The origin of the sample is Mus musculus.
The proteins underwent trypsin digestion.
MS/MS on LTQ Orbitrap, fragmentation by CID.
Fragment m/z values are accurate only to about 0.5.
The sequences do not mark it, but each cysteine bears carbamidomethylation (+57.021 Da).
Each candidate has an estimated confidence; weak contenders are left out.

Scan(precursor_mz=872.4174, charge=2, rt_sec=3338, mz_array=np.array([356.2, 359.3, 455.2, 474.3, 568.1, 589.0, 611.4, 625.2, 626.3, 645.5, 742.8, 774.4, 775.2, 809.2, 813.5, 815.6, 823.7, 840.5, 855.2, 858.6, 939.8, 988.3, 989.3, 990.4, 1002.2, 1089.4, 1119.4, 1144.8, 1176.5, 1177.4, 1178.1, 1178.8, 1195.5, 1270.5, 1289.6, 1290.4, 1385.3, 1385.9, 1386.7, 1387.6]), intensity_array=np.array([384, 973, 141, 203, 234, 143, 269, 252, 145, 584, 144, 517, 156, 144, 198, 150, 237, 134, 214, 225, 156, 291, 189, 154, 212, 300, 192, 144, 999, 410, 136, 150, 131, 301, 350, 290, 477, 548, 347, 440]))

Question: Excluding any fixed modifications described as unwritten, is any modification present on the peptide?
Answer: Yes, the peptide has cyclisation to pyroglutamate on the N-terminus.

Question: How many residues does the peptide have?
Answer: It has 15 residues.

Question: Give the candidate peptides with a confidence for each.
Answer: (pyro)-QLMVIGMDVYHDPSR (near certain, 99%)

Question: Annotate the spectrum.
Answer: y3 at 359.3 | y4 at 474.3 | y5 at 611.4 | y6 at 774.4 | y8 at 988.3 | y9 at 1119.4 | y10 at 1176.5 | y10++ at 589.0 | y11 at 1289.6 | y11++ at 645.5 | b3 at 356.2 | b4 at 455.2 | b5 at 568.1 | b6 at 625.2 | b11 at 1270.5 | y6 isotope at 775.2 | y8 isotope at 989.3 | y10 isotope at 1177.4

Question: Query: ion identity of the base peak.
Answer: The peak at m/z 1176.5 is y10: the last 10 residues (GMDVYHDPSR), charge 1+.

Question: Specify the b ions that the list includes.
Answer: b3, b4, b5, b6 and b11.

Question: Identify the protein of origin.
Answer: Piwi-like protein 2 (Piwil2, Q8CDG1), residues 736 to 750.

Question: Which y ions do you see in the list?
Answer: y3, y4, y5, y6, y8, y9, y10 and y11.